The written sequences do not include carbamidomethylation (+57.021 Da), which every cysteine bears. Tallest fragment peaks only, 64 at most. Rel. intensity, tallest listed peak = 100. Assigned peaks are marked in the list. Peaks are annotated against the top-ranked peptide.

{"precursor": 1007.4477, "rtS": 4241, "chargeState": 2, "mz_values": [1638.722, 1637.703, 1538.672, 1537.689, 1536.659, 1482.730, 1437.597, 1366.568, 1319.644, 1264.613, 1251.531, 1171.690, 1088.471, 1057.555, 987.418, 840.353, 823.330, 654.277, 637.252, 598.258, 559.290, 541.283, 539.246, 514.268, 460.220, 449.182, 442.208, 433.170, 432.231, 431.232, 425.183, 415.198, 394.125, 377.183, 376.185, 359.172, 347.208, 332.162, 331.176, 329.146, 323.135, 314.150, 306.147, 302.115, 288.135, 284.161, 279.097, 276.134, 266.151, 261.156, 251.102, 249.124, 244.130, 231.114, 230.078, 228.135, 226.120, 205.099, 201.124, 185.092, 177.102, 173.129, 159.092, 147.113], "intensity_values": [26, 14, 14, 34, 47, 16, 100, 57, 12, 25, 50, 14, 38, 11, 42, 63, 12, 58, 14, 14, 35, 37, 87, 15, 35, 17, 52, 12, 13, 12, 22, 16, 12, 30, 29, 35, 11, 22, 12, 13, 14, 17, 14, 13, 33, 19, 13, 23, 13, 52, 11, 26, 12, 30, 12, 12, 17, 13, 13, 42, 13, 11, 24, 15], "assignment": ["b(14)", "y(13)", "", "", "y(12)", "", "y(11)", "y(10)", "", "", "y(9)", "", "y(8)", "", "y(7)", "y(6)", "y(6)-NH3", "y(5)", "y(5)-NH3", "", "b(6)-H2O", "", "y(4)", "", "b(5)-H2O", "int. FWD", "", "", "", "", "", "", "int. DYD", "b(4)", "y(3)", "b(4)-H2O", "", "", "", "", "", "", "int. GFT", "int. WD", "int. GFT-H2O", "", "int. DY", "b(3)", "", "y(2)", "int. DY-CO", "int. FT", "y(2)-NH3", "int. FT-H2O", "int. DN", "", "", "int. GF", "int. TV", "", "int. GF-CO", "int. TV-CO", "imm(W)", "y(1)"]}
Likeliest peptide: AGFTTVADYTFWDYDNK
Chance of being right: 0.99
Modified residues: none
Chemical formula: C94H124N20O30
Monoisotopic mass: 2012.8792 Da
Cleavages seen: 14 of 16
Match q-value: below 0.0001
Measured neutral mass: 2012.881 Da

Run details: The digesting enzyme was trypsin. Frag. method: HCD.